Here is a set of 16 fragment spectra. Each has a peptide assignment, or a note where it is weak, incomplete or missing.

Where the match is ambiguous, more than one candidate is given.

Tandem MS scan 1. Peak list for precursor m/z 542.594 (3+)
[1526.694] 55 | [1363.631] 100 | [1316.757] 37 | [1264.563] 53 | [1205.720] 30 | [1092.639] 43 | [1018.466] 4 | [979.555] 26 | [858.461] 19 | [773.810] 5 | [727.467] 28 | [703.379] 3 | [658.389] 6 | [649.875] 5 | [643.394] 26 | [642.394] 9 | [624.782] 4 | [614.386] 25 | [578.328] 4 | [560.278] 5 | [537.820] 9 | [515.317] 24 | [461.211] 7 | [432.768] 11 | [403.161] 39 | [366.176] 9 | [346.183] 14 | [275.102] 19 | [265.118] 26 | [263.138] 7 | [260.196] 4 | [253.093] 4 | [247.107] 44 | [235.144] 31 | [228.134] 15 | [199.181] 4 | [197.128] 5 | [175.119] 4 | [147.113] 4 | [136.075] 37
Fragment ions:
ion	m/z
y1 +R	175.119
y3 +NG	346.183
y4 +D	461.211
y5 +V	560.278
y11	1264.563
y12 +V	1363.631
y13 +Y	1526.694
b2 +VY	263.138
a2	235.144
imm. Y	136.075
Best match: VYVGNLPWDVDNGR and a sodium ion in place of a proton (+21.982 Da), position not fixed by the fragments
Conf.: fairly confident, 90%

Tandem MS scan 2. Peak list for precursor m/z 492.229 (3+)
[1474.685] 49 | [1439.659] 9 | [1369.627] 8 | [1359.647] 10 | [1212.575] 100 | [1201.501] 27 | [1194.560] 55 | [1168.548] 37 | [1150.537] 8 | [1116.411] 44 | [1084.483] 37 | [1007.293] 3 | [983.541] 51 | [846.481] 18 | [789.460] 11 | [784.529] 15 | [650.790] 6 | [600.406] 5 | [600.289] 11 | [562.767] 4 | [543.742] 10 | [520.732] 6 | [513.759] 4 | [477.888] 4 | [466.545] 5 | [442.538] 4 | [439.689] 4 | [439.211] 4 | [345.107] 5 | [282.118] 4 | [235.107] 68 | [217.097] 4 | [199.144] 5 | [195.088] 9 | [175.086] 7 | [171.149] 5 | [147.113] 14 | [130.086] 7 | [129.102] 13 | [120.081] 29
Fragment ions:
ion	m/z
y1 +K	147.113
y9^2+	513.759
y11 +GE	1212.575
y12 +F	1359.647
b10	1116.411
y1-H2O	129.102
y1-NH3	130.086
y11-H2O	1194.560
a2	235.107
imm. F	120.081
Best match: DFGEETTALNIVK + a calcium ion in place of two protons (+37.947 Da) (site open)
Conf.: doubtful, 15%
Could also be: YAEEMRTSLMDK isolated at M+1, doubtful, 15%

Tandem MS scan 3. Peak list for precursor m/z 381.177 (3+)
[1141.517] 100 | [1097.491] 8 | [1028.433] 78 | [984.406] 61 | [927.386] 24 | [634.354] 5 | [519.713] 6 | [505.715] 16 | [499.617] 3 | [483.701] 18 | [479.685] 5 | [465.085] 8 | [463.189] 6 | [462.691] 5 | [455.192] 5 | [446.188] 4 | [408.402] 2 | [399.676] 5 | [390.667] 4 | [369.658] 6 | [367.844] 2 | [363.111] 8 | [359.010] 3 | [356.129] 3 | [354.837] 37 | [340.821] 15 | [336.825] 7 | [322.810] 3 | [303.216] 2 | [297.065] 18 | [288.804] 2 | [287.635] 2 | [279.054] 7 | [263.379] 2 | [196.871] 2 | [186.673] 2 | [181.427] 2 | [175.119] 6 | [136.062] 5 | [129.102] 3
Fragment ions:
ion	m/z
y1 +R	175.119
y2 +K	303.216
y6^2+	399.676
y7 +E	927.386
y8 +T	1028.433
y6-H2O^2+	390.667
y7-H2O^2+	455.192
y8-H2O^2+	505.715
p	1141.517
Best match: LTEEAEQKR with a calcium ion in place of two protons (+37.947 Da); the site is not settled
Conf.: fairly confident, 90%

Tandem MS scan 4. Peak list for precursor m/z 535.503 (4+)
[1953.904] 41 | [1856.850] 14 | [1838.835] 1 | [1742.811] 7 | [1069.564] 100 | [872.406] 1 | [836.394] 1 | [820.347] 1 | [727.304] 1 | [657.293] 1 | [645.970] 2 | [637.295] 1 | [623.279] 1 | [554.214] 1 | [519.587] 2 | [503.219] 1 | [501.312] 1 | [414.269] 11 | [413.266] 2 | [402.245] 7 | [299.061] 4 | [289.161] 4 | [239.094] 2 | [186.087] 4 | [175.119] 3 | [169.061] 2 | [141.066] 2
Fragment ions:
ion	m/z
y1 +R	175.119
y2 +N	289.161
y3 +I	402.245
y4 +V	501.312
y15^2+	836.394
y16 +A	1742.811
y17 +N	1856.850
y18 +P	1953.904
b2 +AN	186.087
y17-H2O	1838.835
b2-NH3	169.061
Best match: ANPNADASAQQAFVTNVINR plus a calcium ion in place of two protons (+37.947 Da), site not determined
Conf.: tentative, 40%

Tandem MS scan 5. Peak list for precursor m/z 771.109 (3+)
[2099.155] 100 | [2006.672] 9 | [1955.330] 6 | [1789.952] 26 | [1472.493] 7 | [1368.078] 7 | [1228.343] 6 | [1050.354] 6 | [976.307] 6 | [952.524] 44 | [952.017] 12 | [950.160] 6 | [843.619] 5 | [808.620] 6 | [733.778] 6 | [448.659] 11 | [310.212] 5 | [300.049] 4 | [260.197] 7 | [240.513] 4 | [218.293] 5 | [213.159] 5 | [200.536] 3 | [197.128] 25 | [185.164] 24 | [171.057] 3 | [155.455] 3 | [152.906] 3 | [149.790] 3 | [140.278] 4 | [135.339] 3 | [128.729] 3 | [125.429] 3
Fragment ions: no ion series assigned
Best match: unidentified

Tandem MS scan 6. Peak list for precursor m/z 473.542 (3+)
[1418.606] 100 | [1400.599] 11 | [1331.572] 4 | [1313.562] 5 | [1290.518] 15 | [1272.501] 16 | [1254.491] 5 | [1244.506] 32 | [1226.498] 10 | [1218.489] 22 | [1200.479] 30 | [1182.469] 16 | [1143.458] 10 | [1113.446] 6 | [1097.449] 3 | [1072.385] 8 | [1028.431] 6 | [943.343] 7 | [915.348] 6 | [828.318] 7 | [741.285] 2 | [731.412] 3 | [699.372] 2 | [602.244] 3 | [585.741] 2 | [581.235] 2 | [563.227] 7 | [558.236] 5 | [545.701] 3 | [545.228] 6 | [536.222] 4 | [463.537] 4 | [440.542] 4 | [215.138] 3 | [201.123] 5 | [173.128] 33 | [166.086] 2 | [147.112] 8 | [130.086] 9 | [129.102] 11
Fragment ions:
ion	m/z
y1 +K	147.112
y10	1218.489
y11 +L	1331.572
b2 +SL	201.123
b8	943.343
b10 +LS	1143.458
b11 +E	1272.501
y1-H2O	129.102
y1-NH3	130.086
y10-H2O	1200.479
y11-H2O	1313.562
b11-H2O	1254.491
a2	173.128
a8	915.348
a11	1244.506
p	1418.606
Best match: SLEWTNSSLSEK with a calcium ion in place of two protons (+37.947 Da) (unlocalised)
Conf.: doubtful, 35%

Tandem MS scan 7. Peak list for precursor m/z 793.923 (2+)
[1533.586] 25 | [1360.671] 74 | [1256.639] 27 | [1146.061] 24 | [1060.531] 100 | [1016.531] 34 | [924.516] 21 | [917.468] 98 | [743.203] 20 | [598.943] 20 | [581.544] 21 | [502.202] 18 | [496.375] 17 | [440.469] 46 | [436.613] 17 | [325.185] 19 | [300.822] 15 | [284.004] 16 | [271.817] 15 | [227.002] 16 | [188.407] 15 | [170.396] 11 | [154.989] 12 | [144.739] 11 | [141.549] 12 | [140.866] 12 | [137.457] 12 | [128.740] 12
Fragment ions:
ion	m/z
y8	1016.531
b8	917.468
Best match: LRNEGFLSPYHPR isolated at M+1
Conf.: doubtful, 30%
Could also be: LISQEVGNIESLER, doubtful, 25%

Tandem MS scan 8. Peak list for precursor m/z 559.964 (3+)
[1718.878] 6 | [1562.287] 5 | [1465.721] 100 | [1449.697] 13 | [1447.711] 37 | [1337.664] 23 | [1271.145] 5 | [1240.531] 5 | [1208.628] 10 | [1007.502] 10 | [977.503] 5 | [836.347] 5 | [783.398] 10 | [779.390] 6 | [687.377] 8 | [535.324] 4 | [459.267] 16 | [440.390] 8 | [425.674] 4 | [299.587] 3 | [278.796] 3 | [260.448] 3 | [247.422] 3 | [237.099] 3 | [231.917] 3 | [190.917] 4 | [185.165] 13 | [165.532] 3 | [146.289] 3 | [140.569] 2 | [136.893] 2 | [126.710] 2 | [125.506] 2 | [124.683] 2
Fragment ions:
ion	m/z
y4	459.267
y6 +LD	687.377
y11	1208.628
y12 +E	1337.664
y13 +Q	1465.721
y13-H2O	1447.711
a2	185.165
Best match: LVQEAVDTLLDNGIR + a sodium ion in place of a proton (+21.982 Da) (site open)
Conf.: tentative, 40%

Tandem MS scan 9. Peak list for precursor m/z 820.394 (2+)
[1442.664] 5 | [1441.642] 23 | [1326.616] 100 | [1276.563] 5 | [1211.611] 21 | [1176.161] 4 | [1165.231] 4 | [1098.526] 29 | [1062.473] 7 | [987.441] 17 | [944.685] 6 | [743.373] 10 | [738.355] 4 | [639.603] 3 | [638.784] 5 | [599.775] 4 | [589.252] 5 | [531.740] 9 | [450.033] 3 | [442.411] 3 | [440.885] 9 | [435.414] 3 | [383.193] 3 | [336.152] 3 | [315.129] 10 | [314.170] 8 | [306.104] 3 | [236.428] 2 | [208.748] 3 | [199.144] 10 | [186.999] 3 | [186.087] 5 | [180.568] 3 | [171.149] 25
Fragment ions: no ion series assigned
Best match: unknown

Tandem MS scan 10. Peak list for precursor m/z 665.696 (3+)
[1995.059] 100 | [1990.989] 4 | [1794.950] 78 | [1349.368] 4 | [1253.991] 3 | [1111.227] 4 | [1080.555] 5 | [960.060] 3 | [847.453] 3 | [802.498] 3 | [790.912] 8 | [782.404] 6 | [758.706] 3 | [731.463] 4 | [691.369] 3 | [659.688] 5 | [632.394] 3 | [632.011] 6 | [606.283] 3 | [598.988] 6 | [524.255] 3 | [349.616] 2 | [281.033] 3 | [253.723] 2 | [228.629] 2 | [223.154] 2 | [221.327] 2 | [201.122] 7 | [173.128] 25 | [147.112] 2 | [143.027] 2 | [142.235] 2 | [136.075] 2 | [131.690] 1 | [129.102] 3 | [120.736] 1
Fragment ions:
ion	m/z
y1 +K	147.112
y6	632.394
y7 +V	731.463
y8 +A	802.498
y13^2+	691.369
y15^2+ +QA	790.912
y16^2+ +I	847.453
y17 +T	1794.950
y17^3+	598.988
y18^3+ +V	632.011
b2 +TV	201.122
y1-H2O	129.102
y15-NH3^2+	782.404
b10-H2O^2+	524.255
a2	173.128
p-H2O^3+	659.688
p	1995.059
Best match: TVTIQAADKDQAVVLATTK and a sodium ion in place of a proton (+21.982 Da), position not fixed by the fragments
Conf.: tentative, 40%

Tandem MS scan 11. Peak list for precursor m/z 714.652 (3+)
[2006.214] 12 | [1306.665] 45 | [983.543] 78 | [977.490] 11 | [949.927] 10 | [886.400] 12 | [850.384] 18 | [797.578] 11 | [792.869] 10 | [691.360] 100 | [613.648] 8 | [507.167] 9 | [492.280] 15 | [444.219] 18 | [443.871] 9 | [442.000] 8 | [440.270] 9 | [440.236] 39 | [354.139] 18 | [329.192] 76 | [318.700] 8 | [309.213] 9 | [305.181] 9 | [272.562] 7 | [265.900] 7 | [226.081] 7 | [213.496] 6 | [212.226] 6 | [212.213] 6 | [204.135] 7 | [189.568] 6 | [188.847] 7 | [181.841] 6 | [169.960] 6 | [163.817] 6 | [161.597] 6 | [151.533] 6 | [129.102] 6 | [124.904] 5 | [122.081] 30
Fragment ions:
ion	m/z
y2 +GK	204.135
y3 +T	305.181
y7	691.360
y15^2+	792.869
y16^2+ +D	850.384
y18^2+ +QA	949.927
y1-H2O	129.102
b2-H2O	226.081
b3-H2O	354.139
Best match: ENQADEQDTLGEVGLTDTGK, carrying a sodium ion in place of a proton (+21.982 Da) at an undetermined site
Conf.: tentative, 40%

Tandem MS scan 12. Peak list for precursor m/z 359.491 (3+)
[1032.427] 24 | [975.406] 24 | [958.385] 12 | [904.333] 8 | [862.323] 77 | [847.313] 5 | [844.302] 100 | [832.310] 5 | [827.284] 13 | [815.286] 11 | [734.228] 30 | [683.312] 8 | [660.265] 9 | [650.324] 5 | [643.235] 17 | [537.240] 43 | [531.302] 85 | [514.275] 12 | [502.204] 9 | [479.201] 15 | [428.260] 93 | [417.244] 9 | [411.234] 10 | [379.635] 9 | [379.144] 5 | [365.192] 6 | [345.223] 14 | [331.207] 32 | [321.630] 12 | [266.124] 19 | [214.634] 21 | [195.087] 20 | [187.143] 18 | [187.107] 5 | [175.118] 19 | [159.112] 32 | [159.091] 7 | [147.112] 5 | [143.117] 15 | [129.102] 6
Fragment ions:
ion	m/z
y1 +K	147.112
y5	660.265
y7 +SD	862.323
y8 +L	975.406
y1-H2O	129.102
y5-NH3	643.235
y5-H2O^2+	321.630
y6-H2O^2+	379.144
y6-NH3^2+	379.635
y7-H2O	844.302
y8-NH3	958.385
y8-H2O^2+	479.201
a2	187.143
Best match: TLSDQFEAK, carrying a calcium ion in place of two protons (+37.947 Da) at an undetermined site
Conf.: fairly confident, 90%

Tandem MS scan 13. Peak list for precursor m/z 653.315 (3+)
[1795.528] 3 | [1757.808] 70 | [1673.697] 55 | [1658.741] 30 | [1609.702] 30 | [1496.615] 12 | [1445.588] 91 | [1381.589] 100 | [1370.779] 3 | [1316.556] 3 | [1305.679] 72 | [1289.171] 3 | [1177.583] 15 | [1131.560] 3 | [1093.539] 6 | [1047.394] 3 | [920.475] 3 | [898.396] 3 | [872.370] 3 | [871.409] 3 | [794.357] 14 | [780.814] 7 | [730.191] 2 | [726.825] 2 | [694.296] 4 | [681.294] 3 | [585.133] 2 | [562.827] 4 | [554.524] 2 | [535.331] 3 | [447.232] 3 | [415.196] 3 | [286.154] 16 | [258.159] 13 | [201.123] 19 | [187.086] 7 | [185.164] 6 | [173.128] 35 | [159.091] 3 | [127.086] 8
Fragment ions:
ion	m/z
y9	872.370
y13	1316.556
y14^2+ +A	694.296
y16^2+ +SI	794.357
y17 +A	1658.741
y18 +V	1757.808
b2 +TV	201.123
a2	173.128
Best match: TVVASIADETVAESSGTGNK with a sodium ion in place of a proton (+21.982 Da) (unlocalised)
Conf.: doubtful, 35%

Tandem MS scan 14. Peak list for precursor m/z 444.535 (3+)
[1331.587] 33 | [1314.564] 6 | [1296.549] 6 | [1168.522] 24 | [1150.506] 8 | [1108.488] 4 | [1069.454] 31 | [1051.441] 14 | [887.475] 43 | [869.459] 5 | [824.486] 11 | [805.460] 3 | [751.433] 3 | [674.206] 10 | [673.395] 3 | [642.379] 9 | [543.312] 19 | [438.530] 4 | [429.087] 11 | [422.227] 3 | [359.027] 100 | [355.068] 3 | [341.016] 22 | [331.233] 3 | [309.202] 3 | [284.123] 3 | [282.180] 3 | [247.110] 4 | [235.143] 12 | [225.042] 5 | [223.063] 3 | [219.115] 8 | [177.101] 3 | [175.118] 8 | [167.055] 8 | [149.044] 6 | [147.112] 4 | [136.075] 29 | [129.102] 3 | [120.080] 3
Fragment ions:
ion	m/z
y1 +R	175.118
y9	1069.454
y10 +V	1168.522
b6	674.206
y9-H2O	1051.441
y10-H2O	1150.506
a2	235.143
p-H2O^3+	438.530
p	1331.587
imm. Y	136.075
Best match: YVGNSDLQLER and a calcium ion in place of two protons (+37.947 Da), position not fixed by the fragments
Conf.: doubtful, 25%

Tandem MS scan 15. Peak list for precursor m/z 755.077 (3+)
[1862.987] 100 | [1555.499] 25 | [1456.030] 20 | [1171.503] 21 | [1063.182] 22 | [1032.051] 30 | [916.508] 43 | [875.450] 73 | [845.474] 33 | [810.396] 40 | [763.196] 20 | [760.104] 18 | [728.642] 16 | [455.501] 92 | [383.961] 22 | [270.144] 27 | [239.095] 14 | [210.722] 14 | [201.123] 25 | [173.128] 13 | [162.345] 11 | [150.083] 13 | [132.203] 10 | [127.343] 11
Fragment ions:
ion	m/z
y9	845.474
y10 +A	916.508
y17^2+	875.450
y18 +I	1862.987
y20^2+ +SI	1032.051
b2 +LS	201.123
y16-NH3^2+	810.396
b3-H2O	270.144
a2	173.128
Best match: LSSIILQQLDDVAGDVSGLAVK plus a sodium ion in place of a proton (+21.982 Da), site not determined
Conf.: tentative, 40%

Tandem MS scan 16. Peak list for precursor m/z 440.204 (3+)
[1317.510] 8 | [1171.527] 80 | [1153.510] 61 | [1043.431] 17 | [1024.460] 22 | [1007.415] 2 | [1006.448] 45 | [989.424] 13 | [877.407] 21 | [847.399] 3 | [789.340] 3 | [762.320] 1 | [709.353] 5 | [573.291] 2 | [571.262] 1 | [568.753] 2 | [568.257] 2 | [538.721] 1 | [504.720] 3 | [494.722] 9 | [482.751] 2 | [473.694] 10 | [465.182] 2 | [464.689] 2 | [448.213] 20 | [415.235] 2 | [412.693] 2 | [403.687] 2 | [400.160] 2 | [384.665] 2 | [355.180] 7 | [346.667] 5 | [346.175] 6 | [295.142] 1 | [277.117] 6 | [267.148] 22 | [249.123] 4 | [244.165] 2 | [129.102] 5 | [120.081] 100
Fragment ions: no ion series assigned
Best match: unknown

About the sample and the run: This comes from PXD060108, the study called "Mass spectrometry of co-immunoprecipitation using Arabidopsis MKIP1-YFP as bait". The origin of the sample is Arabidopsis thaliana. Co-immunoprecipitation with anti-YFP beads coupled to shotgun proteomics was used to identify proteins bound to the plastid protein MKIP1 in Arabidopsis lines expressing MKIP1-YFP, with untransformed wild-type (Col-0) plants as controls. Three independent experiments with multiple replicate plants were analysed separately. The enzyme used for digestion was trypsin. These spectra were measured on Q Exactive. These are deconvoluted peaks, so an ion of higher charge, the precursor included, can appear at its 1+ m/z.